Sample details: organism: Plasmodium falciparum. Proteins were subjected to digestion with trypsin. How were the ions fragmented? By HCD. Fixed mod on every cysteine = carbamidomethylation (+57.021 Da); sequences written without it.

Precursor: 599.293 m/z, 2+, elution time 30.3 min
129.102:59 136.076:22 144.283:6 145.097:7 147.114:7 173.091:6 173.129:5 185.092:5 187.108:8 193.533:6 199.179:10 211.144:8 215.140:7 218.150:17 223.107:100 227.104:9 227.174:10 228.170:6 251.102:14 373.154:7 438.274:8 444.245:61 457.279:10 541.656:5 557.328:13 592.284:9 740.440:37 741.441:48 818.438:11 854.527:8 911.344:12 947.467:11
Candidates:
* SYENFLPEAK [very high]
Mods: none | Formula: C55H80N12O18 | Calculated mass: 1196.5714 Da | Matched intensity: 58% | Bonds covered: 6 of 9 | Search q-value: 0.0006 | Neutral mass: 1196.571 Da
Annotation:
| m/z | ion |
|---|---|
| 147.114 | y1 |
| 218.150 | y2 |
| 444.245 | y4 |
| 557.328 | y5 |
| 818.438 | y7 |
| 251.102 | b2 |
| 129.102 | y1-H2O |
| 223.107 | a2 |
| 211.144 | internal LP |
| 227.104 | internal PE |
| 136.076 | Imm-Y |